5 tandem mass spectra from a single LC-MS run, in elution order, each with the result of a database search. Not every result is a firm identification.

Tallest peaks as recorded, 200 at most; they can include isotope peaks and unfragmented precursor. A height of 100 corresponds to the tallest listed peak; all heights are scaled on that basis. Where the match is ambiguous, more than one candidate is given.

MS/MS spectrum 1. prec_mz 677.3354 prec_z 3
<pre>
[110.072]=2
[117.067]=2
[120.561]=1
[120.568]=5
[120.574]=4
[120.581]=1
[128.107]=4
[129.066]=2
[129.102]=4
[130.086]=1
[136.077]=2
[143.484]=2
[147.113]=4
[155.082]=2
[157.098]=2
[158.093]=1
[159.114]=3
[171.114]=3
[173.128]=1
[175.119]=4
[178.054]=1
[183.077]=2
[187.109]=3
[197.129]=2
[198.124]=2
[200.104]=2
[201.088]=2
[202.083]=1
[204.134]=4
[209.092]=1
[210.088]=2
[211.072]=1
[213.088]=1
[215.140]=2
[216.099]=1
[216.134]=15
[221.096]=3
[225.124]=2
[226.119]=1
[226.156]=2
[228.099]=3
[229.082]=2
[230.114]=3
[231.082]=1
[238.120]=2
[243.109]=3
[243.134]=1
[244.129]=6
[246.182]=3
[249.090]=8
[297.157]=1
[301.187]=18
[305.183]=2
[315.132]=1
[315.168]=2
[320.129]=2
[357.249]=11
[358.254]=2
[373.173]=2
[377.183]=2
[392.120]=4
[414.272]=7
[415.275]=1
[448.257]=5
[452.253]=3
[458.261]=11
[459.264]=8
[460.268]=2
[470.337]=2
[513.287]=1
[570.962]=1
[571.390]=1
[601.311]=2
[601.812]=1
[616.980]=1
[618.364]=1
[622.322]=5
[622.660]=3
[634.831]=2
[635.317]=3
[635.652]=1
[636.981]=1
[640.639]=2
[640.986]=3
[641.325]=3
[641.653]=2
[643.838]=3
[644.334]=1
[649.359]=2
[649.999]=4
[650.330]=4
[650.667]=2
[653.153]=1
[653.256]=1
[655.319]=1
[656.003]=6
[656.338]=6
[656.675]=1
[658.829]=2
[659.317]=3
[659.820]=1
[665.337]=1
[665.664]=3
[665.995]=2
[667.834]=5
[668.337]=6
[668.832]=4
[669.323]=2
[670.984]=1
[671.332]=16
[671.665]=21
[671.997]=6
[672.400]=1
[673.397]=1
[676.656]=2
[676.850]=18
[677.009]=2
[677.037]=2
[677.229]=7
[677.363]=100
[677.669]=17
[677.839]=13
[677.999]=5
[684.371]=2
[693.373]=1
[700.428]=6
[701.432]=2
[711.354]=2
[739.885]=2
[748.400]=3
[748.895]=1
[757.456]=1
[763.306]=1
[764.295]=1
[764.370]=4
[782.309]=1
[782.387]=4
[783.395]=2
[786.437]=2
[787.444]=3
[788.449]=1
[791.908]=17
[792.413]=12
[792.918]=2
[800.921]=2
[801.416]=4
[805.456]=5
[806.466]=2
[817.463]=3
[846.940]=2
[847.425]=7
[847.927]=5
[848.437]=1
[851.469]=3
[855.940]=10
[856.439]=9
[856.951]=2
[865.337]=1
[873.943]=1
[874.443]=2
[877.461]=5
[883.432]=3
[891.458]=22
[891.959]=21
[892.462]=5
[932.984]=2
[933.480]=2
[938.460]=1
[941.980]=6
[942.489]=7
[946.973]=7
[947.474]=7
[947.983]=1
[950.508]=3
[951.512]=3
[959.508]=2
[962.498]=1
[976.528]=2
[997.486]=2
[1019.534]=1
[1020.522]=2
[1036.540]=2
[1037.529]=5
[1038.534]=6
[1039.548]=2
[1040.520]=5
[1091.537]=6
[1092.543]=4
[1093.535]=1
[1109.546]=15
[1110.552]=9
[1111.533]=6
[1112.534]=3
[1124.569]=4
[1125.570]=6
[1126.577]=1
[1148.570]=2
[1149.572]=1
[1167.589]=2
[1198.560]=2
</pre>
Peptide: unidentified

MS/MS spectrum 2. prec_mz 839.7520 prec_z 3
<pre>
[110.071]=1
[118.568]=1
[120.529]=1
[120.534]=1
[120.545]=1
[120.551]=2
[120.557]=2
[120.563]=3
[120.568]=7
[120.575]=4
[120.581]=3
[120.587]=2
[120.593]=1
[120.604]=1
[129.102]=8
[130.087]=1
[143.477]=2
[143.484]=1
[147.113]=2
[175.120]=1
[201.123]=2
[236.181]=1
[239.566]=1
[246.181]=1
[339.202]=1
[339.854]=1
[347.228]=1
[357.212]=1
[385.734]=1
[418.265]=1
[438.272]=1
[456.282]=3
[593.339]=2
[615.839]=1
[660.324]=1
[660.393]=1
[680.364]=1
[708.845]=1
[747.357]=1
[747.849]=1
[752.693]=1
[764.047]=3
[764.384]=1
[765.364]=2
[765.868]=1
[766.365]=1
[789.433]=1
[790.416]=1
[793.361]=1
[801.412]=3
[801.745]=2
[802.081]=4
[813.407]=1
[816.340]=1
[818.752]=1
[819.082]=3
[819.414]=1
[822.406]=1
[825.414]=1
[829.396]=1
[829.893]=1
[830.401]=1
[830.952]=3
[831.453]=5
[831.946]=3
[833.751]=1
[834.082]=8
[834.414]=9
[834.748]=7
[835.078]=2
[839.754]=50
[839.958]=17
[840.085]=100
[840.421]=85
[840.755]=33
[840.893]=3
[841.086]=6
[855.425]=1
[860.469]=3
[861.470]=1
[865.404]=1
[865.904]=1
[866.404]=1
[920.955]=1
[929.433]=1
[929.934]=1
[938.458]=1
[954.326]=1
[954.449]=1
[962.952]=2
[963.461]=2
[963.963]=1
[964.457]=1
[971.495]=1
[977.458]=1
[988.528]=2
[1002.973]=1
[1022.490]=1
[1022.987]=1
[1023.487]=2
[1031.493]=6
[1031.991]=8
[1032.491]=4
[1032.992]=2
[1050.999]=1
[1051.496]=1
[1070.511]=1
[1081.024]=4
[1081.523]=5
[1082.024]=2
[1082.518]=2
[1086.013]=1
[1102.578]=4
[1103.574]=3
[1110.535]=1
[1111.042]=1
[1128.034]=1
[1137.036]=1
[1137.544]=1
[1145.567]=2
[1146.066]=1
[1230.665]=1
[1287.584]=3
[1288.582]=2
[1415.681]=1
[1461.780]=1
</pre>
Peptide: DLKVHSEEYE[+57.0215]KNQAEIEATVK [toss-up]; alternatively DLKVHSEE[+57.0215]YEKNQAEIEATVK [long shot]; alternatively DLKVHSE[+57.0215]EYEKNQAEIEATVK [long shot]
Same sequence; the site is what is uncertain.
Ion assignments for the first candidate:
  110.071 imm H
  129.102 y1-H2O+
  130.087 y1-NH3+
  147.113 y1+
  201.123 a2+
  246.181 y2+
  339.202 b3-H2O+
  347.228 y3+
  357.212 b3+
  418.265 y4+
  438.272 b4-H2O+
  456.282 b4+
  593.339 b5+
  615.839 y11++
  660.393 y6+
  680.364 b6+
  765.364 b12++
  765.868 b12++ isotope
  766.365 b12++ 2nd isotope
  789.433 y7+
  801.412 y20+++
  801.745 y20+++ isotope
  802.081 y20+++ 2nd isotope
  829.396 b13++
  829.893 b13++ isotope
  830.401 b13++ 2nd isotope
  833.751 precursor-H2O+++
  834.082 precursor-NH3+++
  834.414 precursor-NH3+++ isotope
  834.748 precursor-NH3+++ 2nd isotope
  835.078 precursor-NH3+++ 3rd isotope
  839.754 precursor+++
  840.085 precursor+++ isotope
  840.421 precursor+++ 2nd isotope
  840.755 precursor+++ 3rd isotope
  860.469 y8+
  861.470 y8+ isotope
  929.433 b15++
  929.934 b15++ isotope
  938.458 b8+
  954.449 y16-NH3++
  962.952 y16++
  963.461 y16++ isotope
  963.963 y16++ 2nd isotope
  964.457 y16++ 3rd isotope
  971.495 y9-NH3+
  977.458 b16-NH3++
  988.528 y9+
  1022.490 y17-H2O++
  1022.987 y17-H2O++ isotope
  1023.487 y17-H2O++ 2nd isotope
  1031.493 y17++
  1031.991 y17++ isotope
  1032.491 y17++ 2nd isotope
  1032.992 y17++ 3rd isotope
  1081.024 y18++
  1081.523 y18++ isotope
  1082.024 y18++ 2nd isotope
  1082.518 y18++ 3rd isotope
  1086.013 b18++
  1102.578 y10+
  1103.574 y10+ isotope
  1128.034 b19-NH3++
  1230.665 y11+
  1287.584 b10+
  1288.582 b10+ isotope
  1415.681 b11+

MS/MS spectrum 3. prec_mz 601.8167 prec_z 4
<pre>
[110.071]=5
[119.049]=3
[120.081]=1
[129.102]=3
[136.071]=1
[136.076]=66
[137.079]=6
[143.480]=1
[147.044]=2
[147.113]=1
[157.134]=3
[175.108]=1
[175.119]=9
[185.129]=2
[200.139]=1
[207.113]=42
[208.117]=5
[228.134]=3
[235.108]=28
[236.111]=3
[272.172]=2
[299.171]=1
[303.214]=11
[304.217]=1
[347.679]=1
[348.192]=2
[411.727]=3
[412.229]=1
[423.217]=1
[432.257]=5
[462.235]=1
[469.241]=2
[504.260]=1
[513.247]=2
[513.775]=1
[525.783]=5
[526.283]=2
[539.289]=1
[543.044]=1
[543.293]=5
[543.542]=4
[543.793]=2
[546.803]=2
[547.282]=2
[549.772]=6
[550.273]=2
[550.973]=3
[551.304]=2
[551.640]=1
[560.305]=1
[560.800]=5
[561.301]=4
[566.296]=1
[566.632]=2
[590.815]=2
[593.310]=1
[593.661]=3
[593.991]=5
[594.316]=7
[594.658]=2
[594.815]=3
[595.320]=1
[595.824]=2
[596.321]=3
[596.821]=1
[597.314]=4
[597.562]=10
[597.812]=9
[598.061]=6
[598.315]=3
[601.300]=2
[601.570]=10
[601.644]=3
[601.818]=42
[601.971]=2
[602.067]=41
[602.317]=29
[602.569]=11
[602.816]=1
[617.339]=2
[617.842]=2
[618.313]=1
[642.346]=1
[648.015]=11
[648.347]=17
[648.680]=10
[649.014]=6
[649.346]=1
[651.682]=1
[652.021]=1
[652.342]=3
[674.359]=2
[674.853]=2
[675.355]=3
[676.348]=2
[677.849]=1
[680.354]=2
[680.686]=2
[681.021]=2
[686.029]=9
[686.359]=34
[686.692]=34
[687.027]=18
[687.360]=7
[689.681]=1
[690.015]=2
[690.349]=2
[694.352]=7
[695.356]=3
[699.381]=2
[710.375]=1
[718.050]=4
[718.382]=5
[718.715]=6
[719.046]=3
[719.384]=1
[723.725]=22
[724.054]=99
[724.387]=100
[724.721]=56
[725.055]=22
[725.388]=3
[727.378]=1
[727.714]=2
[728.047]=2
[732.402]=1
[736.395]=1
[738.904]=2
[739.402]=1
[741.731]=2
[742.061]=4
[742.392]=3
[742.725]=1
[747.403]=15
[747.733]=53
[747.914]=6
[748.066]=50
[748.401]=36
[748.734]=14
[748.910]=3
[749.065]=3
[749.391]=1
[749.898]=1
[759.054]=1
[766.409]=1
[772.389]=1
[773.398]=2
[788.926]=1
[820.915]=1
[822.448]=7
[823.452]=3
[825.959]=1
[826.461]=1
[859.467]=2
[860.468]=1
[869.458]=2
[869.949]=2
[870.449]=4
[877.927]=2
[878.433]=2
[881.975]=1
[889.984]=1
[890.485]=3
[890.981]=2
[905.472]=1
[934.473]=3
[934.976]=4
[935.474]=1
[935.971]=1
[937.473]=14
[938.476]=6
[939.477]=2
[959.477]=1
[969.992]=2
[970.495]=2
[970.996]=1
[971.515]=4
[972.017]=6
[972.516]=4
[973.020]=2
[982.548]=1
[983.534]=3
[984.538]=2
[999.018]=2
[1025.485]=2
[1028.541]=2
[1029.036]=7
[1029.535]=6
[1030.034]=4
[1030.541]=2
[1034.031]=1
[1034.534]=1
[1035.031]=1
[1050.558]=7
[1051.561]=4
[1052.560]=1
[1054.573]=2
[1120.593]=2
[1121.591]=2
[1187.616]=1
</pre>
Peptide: YALNYQ[+0.9840]RPPLHIDKFDEKR [toss-up]; alternatively YALN[+0.9840]YQRPPLHIDKFDEKR [long shot]; alternatively YALNYQRPPLHIDKFDEKR with an M+1 precursor [long shot]
Ion assignments for the first candidate:
  110.071 imm H
  120.081 imm F
  136.076 imm Y
  137.079 imm Y isotope
  157.134 internal AL-CO
  175.119 y1+
  185.129 internal AL
  200.139 internal LN-CO
  207.113 a2+
  208.117 a2+ isotope
  228.134 internal LN
  235.108 b2+
  236.111 b2+ isotope
  299.171 internal ALN
  303.214 y2+
  304.217 y2+ isotope
  347.679 y5++
  348.192 b3+
  411.727 y6++
  412.229 y6++ isotope
  432.257 y3+
  462.235 b4+
  469.241 y7++
  525.783 y8++
  526.283 y8++ isotope
  543.293 y17++++
  543.542 y17++++ isotope
  543.793 y17++++ 2nd isotope
  547.282 y4+
  550.973 y13+++
  551.304 y13+++ isotope
  551.640 y13+++ 2nd isotope
  593.991 y14+++
  594.316 y9++
  594.815 y9++ isotope
  595.320 y9++ 2nd isotope
  595.824 y9++ 3rd isotope
  597.314 precursor-H2O++++
  597.562 precursor-NH3++++
  597.812 precursor-NH3++++ isotope
  598.061 precursor-NH3++++ 2nd isotope
  598.315 precursor-NH3++++ 3rd isotope
  601.818 precursor++++
  602.067 precursor++++ isotope
  602.317 precursor++++ 2nd isotope
  602.569 precursor++++ 3rd isotope
  642.346 y10-NH3++
  648.347 y15+++
  648.680 y15+++ isotope
  649.014 y15+++ 2nd isotope
  649.346 y15+++ 3rd isotope
  676.348 y5-H2O+
  677.849 b11++
  686.359 y16+++
  686.692 y16+++ isotope
  687.027 y16+++ 2nd isotope
  687.360 y16+++ 3rd isotope
  694.352 y5+
  695.356 y5+ isotope
  699.381 y11++
  724.054 y17+++
  724.387 y17+++ isotope
  724.721 y17+++ 2nd isotope
  725.055 y17+++ 3rd isotope
  738.904 y12-H2O++
  739.402 y12-H2O++ isotope
  747.733 y18+++
  747.914 y12++
  748.066 y18+++ isotope
  748.401 y18+++ 2nd isotope
  748.734 y18+++ 3rd isotope
  822.448 y6+
  823.452 y6+ isotope
  825.959 y13++
  826.461 y13++ isotope
  881.975 y14-NH3++
  890.485 y14++
  890.981 y14++ isotope
  937.473 y7+
  938.476 y7+ isotope
  939.477 y7+ 2nd isotope
  972.017 y15++
  972.516 y15++ isotope
  973.020 y15++ 2nd isotope
  1029.036 y16++
  1029.535 y16++ isotope
  1030.034 y16++ 2nd isotope
  1030.541 y16++ 3rd isotope
  1050.558 y8+
  1051.561 y8+ isotope
  1052.560 y8+ 2nd isotope
  1187.616 y9+

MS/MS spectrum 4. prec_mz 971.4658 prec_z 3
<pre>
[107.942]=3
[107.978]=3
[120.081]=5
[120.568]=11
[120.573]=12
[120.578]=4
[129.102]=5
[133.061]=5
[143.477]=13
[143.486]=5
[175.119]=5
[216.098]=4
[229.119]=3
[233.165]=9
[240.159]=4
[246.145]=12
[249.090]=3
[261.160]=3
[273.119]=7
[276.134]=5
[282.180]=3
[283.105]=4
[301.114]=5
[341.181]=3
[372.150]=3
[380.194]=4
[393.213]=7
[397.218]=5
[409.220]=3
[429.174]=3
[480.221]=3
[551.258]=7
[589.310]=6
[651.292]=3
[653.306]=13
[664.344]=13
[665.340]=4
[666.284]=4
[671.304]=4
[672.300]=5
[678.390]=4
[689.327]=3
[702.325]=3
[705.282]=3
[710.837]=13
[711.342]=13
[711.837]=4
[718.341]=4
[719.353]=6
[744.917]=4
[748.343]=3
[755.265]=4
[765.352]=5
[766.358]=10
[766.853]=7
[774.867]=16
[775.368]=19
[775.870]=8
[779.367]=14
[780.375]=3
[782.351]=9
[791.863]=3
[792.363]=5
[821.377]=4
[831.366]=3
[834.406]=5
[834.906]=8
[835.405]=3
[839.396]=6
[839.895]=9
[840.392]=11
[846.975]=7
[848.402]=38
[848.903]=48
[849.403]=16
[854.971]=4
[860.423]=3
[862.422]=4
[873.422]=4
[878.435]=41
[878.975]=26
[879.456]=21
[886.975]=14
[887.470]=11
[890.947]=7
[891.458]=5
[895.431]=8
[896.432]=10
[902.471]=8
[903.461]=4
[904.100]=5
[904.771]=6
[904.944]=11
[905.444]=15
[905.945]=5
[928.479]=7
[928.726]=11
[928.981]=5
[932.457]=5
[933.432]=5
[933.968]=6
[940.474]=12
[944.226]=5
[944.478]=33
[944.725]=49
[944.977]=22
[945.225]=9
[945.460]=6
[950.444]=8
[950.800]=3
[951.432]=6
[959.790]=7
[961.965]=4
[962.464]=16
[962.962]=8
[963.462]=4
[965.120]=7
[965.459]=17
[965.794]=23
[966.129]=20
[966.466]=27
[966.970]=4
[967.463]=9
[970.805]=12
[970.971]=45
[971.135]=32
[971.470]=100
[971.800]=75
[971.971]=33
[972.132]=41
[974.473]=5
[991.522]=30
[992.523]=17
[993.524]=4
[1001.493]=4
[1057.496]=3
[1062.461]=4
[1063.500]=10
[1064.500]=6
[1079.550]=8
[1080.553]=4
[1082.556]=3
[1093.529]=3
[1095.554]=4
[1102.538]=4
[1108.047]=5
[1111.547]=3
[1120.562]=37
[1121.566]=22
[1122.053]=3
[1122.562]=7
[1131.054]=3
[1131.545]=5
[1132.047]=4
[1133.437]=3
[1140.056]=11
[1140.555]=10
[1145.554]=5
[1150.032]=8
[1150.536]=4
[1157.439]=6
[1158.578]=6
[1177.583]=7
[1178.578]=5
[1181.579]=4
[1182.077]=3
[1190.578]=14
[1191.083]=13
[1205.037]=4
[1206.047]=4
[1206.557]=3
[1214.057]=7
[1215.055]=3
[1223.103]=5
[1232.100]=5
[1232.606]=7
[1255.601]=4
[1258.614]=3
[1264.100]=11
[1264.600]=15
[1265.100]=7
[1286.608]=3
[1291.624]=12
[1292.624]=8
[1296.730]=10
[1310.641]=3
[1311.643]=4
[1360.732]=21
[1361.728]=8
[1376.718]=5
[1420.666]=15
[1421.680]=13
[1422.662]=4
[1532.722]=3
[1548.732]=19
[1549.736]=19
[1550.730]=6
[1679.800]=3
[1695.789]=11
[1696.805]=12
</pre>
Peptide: no reliable match

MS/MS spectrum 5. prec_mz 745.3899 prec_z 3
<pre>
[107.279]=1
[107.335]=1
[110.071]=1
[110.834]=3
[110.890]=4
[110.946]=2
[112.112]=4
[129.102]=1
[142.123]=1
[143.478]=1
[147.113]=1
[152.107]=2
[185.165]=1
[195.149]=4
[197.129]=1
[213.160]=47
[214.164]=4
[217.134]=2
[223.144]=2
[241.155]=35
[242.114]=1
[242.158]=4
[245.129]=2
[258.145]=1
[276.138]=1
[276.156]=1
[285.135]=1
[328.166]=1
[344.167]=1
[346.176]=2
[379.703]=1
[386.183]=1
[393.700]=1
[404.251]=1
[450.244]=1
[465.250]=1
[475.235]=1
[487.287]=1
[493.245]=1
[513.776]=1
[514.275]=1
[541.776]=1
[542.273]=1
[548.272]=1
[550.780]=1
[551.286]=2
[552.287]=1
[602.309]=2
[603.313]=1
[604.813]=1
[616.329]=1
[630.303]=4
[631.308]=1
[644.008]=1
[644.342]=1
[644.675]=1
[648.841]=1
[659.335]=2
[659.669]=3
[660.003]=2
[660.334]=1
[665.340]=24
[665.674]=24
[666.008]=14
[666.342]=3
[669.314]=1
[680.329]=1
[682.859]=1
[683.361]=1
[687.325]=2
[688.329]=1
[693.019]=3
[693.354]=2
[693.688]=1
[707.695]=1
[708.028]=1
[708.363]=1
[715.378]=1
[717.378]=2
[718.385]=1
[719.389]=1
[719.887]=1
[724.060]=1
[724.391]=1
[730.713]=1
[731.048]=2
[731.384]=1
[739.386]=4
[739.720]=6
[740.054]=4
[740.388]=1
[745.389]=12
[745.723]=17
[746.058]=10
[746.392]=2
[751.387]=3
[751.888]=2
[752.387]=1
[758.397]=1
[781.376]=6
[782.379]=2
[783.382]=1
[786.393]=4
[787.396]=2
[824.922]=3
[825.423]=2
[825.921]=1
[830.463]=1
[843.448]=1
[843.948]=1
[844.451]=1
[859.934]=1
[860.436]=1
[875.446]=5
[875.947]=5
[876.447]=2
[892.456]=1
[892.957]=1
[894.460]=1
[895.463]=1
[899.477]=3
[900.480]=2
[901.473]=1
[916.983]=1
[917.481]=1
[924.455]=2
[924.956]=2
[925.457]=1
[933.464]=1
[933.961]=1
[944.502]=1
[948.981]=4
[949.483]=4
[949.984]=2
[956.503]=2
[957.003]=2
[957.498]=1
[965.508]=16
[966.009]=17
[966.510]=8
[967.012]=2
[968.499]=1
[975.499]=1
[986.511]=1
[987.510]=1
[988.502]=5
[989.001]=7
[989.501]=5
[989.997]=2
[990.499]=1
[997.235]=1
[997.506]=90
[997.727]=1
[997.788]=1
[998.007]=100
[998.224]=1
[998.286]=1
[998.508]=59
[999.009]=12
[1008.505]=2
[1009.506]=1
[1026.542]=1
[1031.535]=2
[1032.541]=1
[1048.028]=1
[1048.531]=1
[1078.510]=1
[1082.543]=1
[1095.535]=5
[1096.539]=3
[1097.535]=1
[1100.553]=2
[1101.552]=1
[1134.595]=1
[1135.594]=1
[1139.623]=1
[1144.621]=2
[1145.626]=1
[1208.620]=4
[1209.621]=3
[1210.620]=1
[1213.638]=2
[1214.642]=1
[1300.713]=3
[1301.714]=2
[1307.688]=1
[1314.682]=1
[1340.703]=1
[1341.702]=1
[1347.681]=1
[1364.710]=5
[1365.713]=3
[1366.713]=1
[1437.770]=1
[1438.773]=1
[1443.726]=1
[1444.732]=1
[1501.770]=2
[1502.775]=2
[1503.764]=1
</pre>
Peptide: [+26.0157]-ITPFTFHGVISNITEM[+15.9949]KEK [very likely]
Ion assignments:
  110.071 imm H
  112.112 a1+
  129.102 y1-H2O+
  147.113 y1+
  213.160 a2+
  214.164 a2+ isotope
  217.134 internal PF-CO
  223.144 b2-H2O+
  241.155 b2+
  242.158 b2+ isotope
  245.129 internal PF
  258.145 y2-H2O+
  276.138 internal M[+15.9949]K
  276.156 y2+
  285.135 internal FH
  328.166 internal TPF-H2O
  346.176 internal TPF
  386.183 internal TFH
  404.251 y3+
  487.287 y4-CH4SO+
  493.245 internal PFTF
  513.776 b9++
  514.275 b9++ isotope
  548.272 y9++
  551.286 y4+
  552.287 y4+ isotope
  604.813 y10++
  616.329 y5-CH4SO+
  630.303 internal PFTFH
  631.308 internal PFTFH isotope
  665.340 y17+++
  665.674 y17+++ isotope
  666.008 y17+++ 2nd isotope
  666.342 y17+++ 3rd isotope
  680.329 y5+
  682.859 y12++
  683.361 y12++ isotope
  687.325 internal PFTFHG
  688.329 internal PFTFHG isotope
  715.378 b6-H2O+
  717.378 y6-CH4SO+
  718.385 y6-CH4SO+ isotope
  719.389 y13-CH4SO++
  719.887 y13-CH4SO++ isotope
  724.060 precursor-CH4SO+++
  724.391 precursor-CH4SO+++ isotope
  739.386 precursor-H2O+++
  739.720 precursor-NH3+++
  740.054 precursor-NH3+++ isotope
  740.388 precursor-NH3+++ 2nd isotope
  745.389 precursor+++
  745.723 precursor+++ isotope
  746.058 precursor+++ 2nd isotope
  746.392 precursor+++ 3rd isotope
  751.387 y13++
  751.888 y13++ isotope
  752.387 y13++ 2nd isotope
  781.376 y6+
  782.379 y6+ isotope
  783.382 y6+ 2nd isotope
  824.922 y14++
  825.423 y14++ isotope
  825.921 y14++ 2nd isotope
  830.463 y7-CH4SO+
  843.448 y15-CH4SO++
  843.948 y15-CH4SO++ isotope
  844.451 y15-CH4SO++ 2nd isotope
  875.446 y15++
  875.947 y15++ isotope
  876.447 y15++ 2nd isotope
  894.460 y7+
  895.463 y7+ isotope
  916.983 y16-CH4SO++
  917.481 y16-CH4SO++ isotope
  944.502 y8-CH4SO+
  948.981 y16++
  949.483 y16++ isotope
  949.984 y16++ 2nd isotope
  965.508 y17-CH4SO++
  966.009 y17-CH4SO++ isotope
  966.510 y17-CH4SO++ 2nd isotope
  967.012 y17-CH4SO++ 3rd isotope
  988.502 y17-H2O++
  989.001 y17-H2O++ isotope
  989.501 y17-H2O++ 2nd isotope
  989.997 y17-H2O++ 3rd isotope
  997.506 y17++
  998.007 y17++ isotope
  998.508 y17++ 2nd isotope
  999.009 y17++ 3rd isotope
  1008.505 y8+
  1009.506 y8+ isotope
  1026.542 b9+
  1031.535 y9-CH4SO+
  1032.541 y9-CH4SO+ isotope
  1048.028 y18++
  1048.531 y18++ isotope
  1078.510 y9-NH3+
  1095.535 y9+
  1096.539 y9+ isotope
  1097.535 y9+ 2nd isotope
  1139.623 b10+
  1144.621 y10-CH4SO+
  1145.626 y10-CH4SO+ isotope
  1208.620 y10+
  1209.621 y10+ isotope
  1210.620 y10+ 2nd isotope
  1300.713 y12-CH4SO+
  1301.714 y12-CH4SO+ isotope
  1307.688 y11+
  1340.703 b12+
  1341.702 b12+ isotope
  1347.681 y12-NH3+
  1364.710 y12+
  1365.713 y12+ isotope
  1366.713 y12+ 2nd isotope
  1437.770 y13-CH4SO+
  1438.773 y13-CH4SO+ isotope
  1501.770 y13+
  1502.775 y13+ isotope

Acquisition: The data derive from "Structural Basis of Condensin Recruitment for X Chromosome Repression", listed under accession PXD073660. The sample was taken from Caenorhabditis elegans. The sample: treatment: BS3 cross-linking; dose: 0.5 mM BS3; extract: in-gel trypsin digest of cross-linked bands. The proteins had been digested by trypsin. What were the spectra measured on? Orbitrap Ascend.